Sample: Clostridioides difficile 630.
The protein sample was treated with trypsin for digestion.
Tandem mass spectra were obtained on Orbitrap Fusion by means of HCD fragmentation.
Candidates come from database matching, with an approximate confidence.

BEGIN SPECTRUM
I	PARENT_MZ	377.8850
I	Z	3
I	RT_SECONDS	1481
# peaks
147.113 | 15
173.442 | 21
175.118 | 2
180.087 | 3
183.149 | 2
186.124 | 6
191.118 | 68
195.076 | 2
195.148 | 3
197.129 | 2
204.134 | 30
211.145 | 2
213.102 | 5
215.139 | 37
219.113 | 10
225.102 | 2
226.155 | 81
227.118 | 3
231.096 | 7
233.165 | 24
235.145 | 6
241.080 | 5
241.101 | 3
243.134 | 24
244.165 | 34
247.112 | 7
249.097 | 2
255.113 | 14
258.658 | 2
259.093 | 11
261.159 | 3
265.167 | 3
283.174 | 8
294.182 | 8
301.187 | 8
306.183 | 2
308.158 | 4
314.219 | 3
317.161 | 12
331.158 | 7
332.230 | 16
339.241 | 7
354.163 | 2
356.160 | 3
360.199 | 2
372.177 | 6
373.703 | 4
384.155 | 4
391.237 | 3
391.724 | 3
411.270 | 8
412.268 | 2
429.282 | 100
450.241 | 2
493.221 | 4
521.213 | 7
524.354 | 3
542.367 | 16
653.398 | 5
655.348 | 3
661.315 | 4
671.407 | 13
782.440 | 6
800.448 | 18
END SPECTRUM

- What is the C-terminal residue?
  Lysine, K.

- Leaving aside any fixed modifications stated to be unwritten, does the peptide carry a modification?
  No reportable modification.

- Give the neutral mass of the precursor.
  Using (m/z − 1.00728) × 3, the mass is 1130.633 Da.

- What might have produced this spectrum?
  1) AFIEELPKGK, 99%

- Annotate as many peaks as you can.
  147.113 (y_1) | 183.149 (internal LP-CO) | 186.124 (y_2-H2O) | 191.118 (a_2) | 204.134 (y_2) | 211.145 (internal LP) | 215.139 (internal IE-CO) | 219.113 (b_2) | 226.155 (internal PK) | 231.096 (internal EE-CO) | 233.165 (internal FI-CO) | 241.080 (internal EE-H2O) | 243.134 (internal IE) | 259.093 (internal EE) | 261.159 (internal FI) | 283.174 (internal PKG) | 314.219 (y_3-H2O) | 332.230 (y_3) | 339.241 (internal LPK) | 354.163 (internal IEE-H2O) | 372.177 (internal IEE) | 391.724 (y_7-H2O^2) | 411.270 (y_4-H2O) | 429.282 (y_4) | 542.367 (y_5) | 653.398 (y_6-H2O) | 671.407 (y_6) | 782.440 (y_7-H2O) | 800.448 (y_7)

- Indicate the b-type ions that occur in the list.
  b2.